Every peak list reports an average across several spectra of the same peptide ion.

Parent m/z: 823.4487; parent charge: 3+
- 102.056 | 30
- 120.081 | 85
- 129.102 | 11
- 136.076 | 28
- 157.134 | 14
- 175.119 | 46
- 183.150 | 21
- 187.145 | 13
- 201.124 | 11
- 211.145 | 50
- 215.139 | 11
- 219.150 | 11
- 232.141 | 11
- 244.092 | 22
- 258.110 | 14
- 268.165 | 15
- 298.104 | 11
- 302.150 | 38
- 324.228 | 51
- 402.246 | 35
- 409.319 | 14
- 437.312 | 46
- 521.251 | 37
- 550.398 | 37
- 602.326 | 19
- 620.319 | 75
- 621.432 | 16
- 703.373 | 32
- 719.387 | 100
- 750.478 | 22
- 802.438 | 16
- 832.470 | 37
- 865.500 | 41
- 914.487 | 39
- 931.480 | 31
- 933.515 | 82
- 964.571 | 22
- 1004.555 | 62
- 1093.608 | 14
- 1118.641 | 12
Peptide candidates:
- PLLIIAEDVEGEALATLVVN[+0.9840]TMR - high
Modified residues: deamidation on N20
Calculated monoisotopic mass: 2467.3244 Da
Share of listed intensity explained: 36%
Bonds covered: 10 of 22
Source protein: Chaperonin GroEL (groEL, P0A6F5)
Location: 246-268
Protein's organism: Escherichia coli
Peak identities: 175.119: y1 | 211.145: b2 | 324.228: b3 | 437.312: b4 | 550.398: b5 | 621.432: b6 | 750.478: b7 | 865.500: b8 | 964.571: b9 | 1093.608: b10 | 302.150: y5-H2O++ | 183.150: a2 | 409.319: a4 | 258.110: internal GEA | 102.056: E immonium

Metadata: Species sampled: Escherichia coli. The technique used to fragment the peptides was HCD.